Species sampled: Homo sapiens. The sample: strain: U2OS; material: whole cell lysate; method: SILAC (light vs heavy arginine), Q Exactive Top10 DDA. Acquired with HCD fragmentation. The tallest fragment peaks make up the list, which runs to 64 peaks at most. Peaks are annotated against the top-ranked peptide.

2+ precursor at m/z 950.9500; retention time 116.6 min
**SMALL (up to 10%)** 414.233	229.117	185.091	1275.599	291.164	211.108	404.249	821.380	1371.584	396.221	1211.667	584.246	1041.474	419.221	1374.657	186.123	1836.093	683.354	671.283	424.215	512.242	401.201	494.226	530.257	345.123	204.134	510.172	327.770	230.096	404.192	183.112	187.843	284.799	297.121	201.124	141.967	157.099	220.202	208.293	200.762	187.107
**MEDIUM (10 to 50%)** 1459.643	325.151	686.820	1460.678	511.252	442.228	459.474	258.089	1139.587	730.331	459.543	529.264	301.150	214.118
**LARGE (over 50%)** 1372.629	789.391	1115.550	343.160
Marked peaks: internal SP 185.09, y2-H2O 186.12, y2-NH3 187.11, a2 201.12, y2 204.13, b2-H2O 211.11, internal VN 214.12, b2 229.12, internal PC(cam)-CO 230.10, internal PC(cam) 258.09, y3 291.16, internal NVS 301.15, b3-H2O 325.15, b3 343.16, internal SPC(cam) 345.12, y4 404.25, a4 414.23, b4-H2O 424.22, b4 442.23, b5-H2O 511.25, b5 529.26, internal PC(cam)PTQ 584.25, y12++ 686.82, y13++ 730.33, y7 789.39, y10 1115.55, y12 1372.63
Match: EVNVSPC(cam)PTQPC(cam)QLSKG (prob. 99%)
Elemental formula: C78H129N23O28S2 | Calculated monoisotopic mass: 1899.8819 Da | Matched intensity: 69% | Bonds covered: 9 of 16 | Source protein: NPC intracellular cholesterol transporter 2 (NPC2, P61916) | Position in protein: 36-52 | Protein's organism: Homo sapiens | Neutral mass: 1899.885 Da